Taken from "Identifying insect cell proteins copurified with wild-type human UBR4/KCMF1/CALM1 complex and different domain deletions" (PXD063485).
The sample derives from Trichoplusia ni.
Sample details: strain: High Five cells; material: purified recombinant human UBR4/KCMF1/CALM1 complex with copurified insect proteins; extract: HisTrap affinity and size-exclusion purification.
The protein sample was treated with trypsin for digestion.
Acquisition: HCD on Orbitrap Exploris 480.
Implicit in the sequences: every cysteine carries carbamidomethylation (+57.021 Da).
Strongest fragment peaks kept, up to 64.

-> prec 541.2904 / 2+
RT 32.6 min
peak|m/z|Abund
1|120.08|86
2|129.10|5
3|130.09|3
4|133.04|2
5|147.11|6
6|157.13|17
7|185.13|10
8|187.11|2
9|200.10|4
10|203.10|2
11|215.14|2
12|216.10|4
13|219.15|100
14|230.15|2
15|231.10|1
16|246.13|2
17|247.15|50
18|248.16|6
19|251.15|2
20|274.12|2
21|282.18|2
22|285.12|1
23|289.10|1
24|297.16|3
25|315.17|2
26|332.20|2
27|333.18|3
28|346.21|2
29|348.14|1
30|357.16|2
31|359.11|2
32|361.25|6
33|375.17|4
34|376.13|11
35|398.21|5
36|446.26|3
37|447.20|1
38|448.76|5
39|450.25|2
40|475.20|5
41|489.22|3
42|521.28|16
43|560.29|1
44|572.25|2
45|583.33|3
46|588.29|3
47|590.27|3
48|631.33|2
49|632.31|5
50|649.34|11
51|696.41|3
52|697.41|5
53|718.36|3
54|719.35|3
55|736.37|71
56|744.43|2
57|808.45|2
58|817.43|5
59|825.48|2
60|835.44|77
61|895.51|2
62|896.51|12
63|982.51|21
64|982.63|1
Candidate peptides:
* VFVSQCLTK	near certain, 99%
Theoretical neutral mass: 1080.5638 Da
Precursor error: +2.3 ppm
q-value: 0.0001
Protein: mitogen-activated protein kinase kinase (LOC113494585, A0A7E5VKE0)
Location: 335-343
Residues whose order the peaks leave open: none
Annotated peaks:
- y1, 147.11
- y2, 248.16
- y3, 361.25
- y4, 521.28
- y5, 649.34
- y6, 736.37
- y7, 835.44
- y8, 982.51
- b2, 247.15
- b3, 346.21
- y1-18, 129.10
- y1-17, 130.09
- y2-18, 230.15
- y5-18, 631.33
- y5-17, 632.31
- y6-18, 718.36
- y6-17, 719.35
- y7-18, 817.43
- a2, 219.15
- int VS, 187.11
- int LT, 215.14
- int SQ, 216.10
- int CL-28, 246.13
- int CL, 274.12
- int QC, 289.10
- int VSQ-18, 297.16
- int VSQ, 315.17
- int CLT-18, 357.16
- int CLT, 375.17
- int SQC, 376.13
- int VSQC, 475.20
- int SQCL, 489.22
- F immonium, 120.08
- C(cam) immonium, 133.04